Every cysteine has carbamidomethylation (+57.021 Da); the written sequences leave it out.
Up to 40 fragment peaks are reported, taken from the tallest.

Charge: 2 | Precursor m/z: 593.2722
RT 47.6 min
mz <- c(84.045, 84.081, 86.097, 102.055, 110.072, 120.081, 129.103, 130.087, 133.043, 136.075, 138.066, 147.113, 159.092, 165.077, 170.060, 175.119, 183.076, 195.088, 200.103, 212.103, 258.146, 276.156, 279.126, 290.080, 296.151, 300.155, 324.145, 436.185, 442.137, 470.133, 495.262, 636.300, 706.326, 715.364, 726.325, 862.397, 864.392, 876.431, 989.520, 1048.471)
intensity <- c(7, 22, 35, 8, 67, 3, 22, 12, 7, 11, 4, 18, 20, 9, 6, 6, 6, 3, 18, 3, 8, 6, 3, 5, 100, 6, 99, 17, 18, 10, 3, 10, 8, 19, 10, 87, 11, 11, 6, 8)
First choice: HWPETVCEK
Est. probability: 0.99
Molecular formula: C52H76N14O16S | Precursor error: +1.2 ppm | From protein: Ribonuclease T2 (RNASET2, O00584) | Observed mass: 1184.530 Da
Fragment matches: E-H2O immonium = 84.045, K-NH3 immonium = 84.081, E immonium = 102.055, H immonium = 110.072, y1-H2O = 129.103, y1-NH3 = 130.087, C(cam) immonium = 133.043, y1 = 147.113, W immonium = 159.092, y2-H2O = 258.146, y2 = 276.156, int. CE = 290.080, a2 = 296.151, b2 = 324.145, y3 = 436.185, y5 = 636.300, y7 = 862.397, y8 = 1048.471

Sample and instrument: The sample was sourced from Homo sapiens. Recorded for this sample: material: peripheral blood mononuclear cell nuclear extract; treatment: none (nuclear proteome); extract: nuclear extract, FASP digest; method: label-free, SAX fractionation; fraction: SAX pH 8. Fragmented by HCD.